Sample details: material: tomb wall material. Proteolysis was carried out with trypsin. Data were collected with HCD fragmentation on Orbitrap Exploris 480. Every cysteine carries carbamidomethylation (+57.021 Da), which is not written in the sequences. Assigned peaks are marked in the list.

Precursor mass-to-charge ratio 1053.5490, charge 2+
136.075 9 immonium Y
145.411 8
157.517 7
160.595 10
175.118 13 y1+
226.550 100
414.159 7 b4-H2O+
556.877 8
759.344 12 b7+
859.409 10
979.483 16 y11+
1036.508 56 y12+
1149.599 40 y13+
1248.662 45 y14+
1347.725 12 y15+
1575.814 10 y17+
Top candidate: TDTNVDLVVLGGGSGGYAAALR
Probability: 0.90
Elemental formula: C90H148N26O32
Matched intensity: 61%
Observed mass: 2105.083 Da
Order not shown by the fragments: T1-V5, D6-L7, G12-L21